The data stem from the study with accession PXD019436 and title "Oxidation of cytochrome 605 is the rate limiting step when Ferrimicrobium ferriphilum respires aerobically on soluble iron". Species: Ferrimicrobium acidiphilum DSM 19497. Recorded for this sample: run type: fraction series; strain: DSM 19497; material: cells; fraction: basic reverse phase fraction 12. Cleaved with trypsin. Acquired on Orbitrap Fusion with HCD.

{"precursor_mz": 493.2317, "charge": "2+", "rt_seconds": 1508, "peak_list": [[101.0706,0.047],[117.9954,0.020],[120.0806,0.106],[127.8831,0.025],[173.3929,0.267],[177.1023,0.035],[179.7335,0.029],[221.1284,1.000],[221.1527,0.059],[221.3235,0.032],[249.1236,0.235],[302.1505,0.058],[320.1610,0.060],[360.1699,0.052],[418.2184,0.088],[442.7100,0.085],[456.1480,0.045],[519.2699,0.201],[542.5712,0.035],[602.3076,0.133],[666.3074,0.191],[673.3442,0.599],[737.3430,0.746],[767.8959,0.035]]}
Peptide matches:
  TFAM(+15.99)TGWR, near certain, 99%
Modified residues: oxidation on M4
Calculated monoisotopic mass: 984.4487 Da
Precursor error: +0.1 ppm
Share of listed intensity explained: 85%
Source protein: Aminotransferase (FEAC_05990, A0A0D8FWK7)
Location: 243-250
Organism: Ferrimicrobium acidiphilum
Order not fixed by the main ion series: G6-R8
Peak annotations: 418.2184: y3, 519.2699: y4, 666.3074: y5, 737.3430: y6, 442.7100: y7++, 249.1236: b2, 320.1610: b3, 602.3076: y5-CH4SO, 673.3442: y6-CH4SO, 360.1699: y6-H2O++, 302.1505: b3-H2O, 221.1284: a2, 120.0806: imm(F)